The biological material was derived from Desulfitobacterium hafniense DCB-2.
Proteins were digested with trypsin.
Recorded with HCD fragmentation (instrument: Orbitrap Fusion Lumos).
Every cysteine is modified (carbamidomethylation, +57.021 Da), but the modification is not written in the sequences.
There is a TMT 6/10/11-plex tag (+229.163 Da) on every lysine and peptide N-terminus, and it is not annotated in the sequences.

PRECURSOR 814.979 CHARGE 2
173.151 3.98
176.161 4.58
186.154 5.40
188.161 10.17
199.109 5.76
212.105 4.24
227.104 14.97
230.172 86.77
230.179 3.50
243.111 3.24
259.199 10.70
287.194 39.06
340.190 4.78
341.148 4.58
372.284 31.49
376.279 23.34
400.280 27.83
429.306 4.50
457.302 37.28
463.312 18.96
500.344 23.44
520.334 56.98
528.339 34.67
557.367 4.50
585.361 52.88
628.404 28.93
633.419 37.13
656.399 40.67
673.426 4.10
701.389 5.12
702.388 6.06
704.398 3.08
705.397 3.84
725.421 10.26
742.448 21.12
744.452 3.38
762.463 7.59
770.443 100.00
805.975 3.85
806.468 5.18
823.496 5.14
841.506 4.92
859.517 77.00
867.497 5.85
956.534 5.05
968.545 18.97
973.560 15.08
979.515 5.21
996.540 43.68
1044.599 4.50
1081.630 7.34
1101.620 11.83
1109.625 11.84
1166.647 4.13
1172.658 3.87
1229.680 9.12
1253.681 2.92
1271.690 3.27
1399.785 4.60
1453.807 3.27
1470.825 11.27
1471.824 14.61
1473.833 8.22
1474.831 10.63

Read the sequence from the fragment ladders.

Precursor at m/z 814.979 and 2+, hence neutral mass 1627.943 Da.

We read the y series from the C-terminus, starting from water plus a proton (19.018):
y1 376.279: +357.261 = K(+229.16)
y2 463.312: +87.033 = S
y3 520.334: +57.022 = G
y4 633.419: +113.085 = L/I
y5 762.463: +129.044 = E
y6 859.517: +97.054 = P
y7 973.560: +114.043 = N
y8 1044.599: +71.039 = A
y9 1101.620: +57.021 = G
y10 1172.658: +71.038 = A
y11 1229.680: +57.022 = G
How far from the last y ion to MH+? 399.27 = a gap (could be A + V, or G + L/I, after taking off the terminal +229.16, in either order)

We read the b series from the N-terminus, starting from a proton (1.007):
b1 287.194: +286.187 = G with the terminal +229.16
b2 400.280: +113.086 = L/I
b3 457.302: +57.022 = G
b4 528.339: +71.037 = A
b5 585.361: +57.022 = G
b6 656.399: +71.038 = A
b7 770.443: +114.044 = N
b8 867.497: +97.054 = P
b9 996.540: +129.043 = E
b10 1109.625: +113.085 = L/I
b11 1166.647: +57.022 = G
b12 1253.681: +87.034 = S
What remains between the final b ion and the whole peptide (MH+, less water)? 357.26 = K(+229.16)

The spectrum matches GLGAGANPEIGSK, whose calculated mass is 1627.930 Da. Telling L from I takes more than these masses.

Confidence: 0.99
Fragment annotation:
ion	m/z
int PE-28	199.11
int NP	212.11
int PE	227.10
cleaved tag	230.17
int GAN	243.11
a1	259.20
b1	287.19
int PEI	340.19
int NPE	341.15
a2	372.28
y1	376.28
b2	400.28
a3	429.31
b3	457.30
y2	463.31
a4	500.34
y3	520.33
b4	528.34
a5	557.37
b5	585.36
a6	628.40
y4	633.42
b6	656.40
a7	742.45
y5-18	744.45
y5	762.46
b7	770.44
prec-18^2	805.98
prec-17^2	806.47
y6-18	841.51
y6	859.52
b8	867.50
y7-17	956.53
a9	968.55
y7	973.56
b9-17	979.52
b9	996.54
y8	1044.60
a10	1081.63
y9	1101.62
b10	1109.63
b11	1166.65
y10	1172.66
y11	1229.68
b12	1253.68